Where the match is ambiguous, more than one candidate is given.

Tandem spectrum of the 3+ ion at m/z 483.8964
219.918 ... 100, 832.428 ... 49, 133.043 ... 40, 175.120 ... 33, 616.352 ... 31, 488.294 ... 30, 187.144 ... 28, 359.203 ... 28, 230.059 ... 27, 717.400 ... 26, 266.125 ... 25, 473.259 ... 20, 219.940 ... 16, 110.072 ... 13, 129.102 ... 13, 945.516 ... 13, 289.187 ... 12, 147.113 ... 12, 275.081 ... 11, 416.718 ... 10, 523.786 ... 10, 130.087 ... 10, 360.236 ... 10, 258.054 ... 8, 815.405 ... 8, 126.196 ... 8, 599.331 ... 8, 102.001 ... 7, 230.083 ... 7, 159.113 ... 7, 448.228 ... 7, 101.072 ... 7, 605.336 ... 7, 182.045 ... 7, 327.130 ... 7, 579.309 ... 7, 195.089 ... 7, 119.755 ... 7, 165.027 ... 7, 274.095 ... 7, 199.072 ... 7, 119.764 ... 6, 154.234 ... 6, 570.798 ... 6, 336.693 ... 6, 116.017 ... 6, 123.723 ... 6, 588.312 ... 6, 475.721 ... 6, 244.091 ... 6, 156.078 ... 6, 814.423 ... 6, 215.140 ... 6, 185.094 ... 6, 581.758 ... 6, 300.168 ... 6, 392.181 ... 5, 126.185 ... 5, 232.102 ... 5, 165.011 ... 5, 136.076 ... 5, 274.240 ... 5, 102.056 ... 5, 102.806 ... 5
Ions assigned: 175.12 is y1 +R | 360.24 is y2 +K(+57.02) | 488.29 is y3 +Q | 616.35 is y4 +Q | 717.40 is y5 +T | 359.20 is y5++ | 832.43 is y6 +D | 416.72 is y6++ | 945.52 is y7 +L | 473.26 is y7++ | 523.79 is y8++ +T | 588.31 is y9++ +E | 275.08 is b2 +C(+57.02)N | 599.33 is y4-NH3 | 300.17 is y4-NH3++ | 814.42 is y6-H2O | 815.41 is y6-NH3 | 258.05 is b2-NH3 | 133.04 is a1 | 187.14 is TL-CO internal | 215.14 is TL internal | 244.09 is NE internal | 101.07 is imm. Q | 102.06 is imm. E
Proposed sequence: C(+57.02)NETLDTQQK(+57.02)R - 0.90
Modified residues: carbamidomethylation on C1 and carbamidomethylation on K10 | Molecular formula: C56H96N20O23S | Precursor error: -0.3 ppm | Matched intensity: 49% | Backbone bonds with an ion: 9 of 10 | Residues whose order the peaks leave open: C1-N2

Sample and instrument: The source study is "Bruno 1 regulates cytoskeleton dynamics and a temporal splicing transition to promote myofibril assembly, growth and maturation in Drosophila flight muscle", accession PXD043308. Taxonomy: Drosophila melanogaster. Conditions of this sample: material: flight muscle. Proteins were digested with trypsin. Note that the data were acquired on Q Exactive HF with HCD fragmentation.